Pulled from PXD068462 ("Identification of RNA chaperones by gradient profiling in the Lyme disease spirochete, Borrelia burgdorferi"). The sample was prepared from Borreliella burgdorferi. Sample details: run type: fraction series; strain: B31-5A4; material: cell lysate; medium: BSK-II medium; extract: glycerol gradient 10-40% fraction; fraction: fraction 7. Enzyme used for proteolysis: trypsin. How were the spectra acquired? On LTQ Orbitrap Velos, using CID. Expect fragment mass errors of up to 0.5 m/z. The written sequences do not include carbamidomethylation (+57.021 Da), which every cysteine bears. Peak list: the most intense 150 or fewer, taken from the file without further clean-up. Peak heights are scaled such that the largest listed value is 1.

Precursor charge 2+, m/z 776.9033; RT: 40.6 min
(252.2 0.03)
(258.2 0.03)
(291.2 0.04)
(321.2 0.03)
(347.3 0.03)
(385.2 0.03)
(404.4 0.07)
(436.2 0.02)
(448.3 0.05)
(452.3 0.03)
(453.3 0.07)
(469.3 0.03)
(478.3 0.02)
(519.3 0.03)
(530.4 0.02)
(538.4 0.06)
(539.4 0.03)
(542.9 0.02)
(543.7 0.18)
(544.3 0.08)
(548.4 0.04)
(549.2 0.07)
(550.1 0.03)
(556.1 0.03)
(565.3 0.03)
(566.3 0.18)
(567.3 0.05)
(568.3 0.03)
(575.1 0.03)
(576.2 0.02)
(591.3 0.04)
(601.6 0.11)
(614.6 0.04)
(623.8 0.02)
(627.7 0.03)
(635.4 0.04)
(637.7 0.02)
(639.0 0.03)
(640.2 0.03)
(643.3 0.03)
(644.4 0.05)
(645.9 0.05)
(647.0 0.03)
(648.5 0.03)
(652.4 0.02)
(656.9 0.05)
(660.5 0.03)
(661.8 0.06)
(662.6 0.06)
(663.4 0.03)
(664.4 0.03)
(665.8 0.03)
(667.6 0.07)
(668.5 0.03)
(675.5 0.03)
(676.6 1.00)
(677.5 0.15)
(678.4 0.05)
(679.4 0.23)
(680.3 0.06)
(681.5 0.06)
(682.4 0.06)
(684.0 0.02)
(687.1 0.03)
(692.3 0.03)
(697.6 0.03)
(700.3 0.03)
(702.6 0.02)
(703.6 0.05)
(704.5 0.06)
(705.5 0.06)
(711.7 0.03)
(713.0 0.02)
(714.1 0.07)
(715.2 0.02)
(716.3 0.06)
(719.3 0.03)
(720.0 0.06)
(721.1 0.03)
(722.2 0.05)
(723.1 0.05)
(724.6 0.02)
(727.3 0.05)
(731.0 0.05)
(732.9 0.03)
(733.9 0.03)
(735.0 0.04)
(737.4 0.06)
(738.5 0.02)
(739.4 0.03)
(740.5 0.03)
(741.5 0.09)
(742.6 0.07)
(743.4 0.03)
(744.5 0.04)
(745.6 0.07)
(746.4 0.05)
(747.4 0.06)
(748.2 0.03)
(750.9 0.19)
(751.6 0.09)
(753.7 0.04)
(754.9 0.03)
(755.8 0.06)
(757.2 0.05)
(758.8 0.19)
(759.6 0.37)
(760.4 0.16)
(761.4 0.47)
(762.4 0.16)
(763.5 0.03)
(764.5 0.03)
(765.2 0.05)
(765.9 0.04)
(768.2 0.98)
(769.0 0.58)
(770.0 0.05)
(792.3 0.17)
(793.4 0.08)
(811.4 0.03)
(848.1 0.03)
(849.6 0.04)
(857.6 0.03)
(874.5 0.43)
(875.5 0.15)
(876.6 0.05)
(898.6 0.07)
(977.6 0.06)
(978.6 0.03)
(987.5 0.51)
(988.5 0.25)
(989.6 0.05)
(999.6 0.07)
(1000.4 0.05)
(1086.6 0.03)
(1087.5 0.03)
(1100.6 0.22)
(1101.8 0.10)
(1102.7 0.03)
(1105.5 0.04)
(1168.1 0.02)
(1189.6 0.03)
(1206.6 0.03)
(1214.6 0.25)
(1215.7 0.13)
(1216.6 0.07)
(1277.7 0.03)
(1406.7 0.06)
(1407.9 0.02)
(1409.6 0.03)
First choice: NSHNIIIGQQTAEK
Estimated confidence: 90%
Modified residues: none
Theoretical neutral mass: 1551.8005 Da
Share of listed intensity explained: 48%
Bonds covered: 11 of 13
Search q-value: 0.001
Order not fixed by the main ion series: N1-S2, G8-Q9
Explained peaks:
mz,ion
321.2,b3-H2O
436.2,b4-NH3
448.3,y4
549.2,b5-NH3
550.1,b5-NH3 13C
566.3,b5
567.3,b5 13C
676.6,y12(2+)
679.4,b6
680.3,b6 13C
761.4,y7
762.4,y7 13C
768.2,p-H2O(2+)
792.3,b7
793.4,b7 13C
874.5,y8
875.5,y8 13C
977.6,b9
978.6,b9 13C
987.5,y9
988.5,y9 13C
1100.6,y10
1101.8,y10 13C
1105.5,b10
1189.6,b11-NH3
1206.6,b11
1214.6,y11
1215.7,y11 13C
1277.7,b12
1406.7,b13
1407.9,b13 13C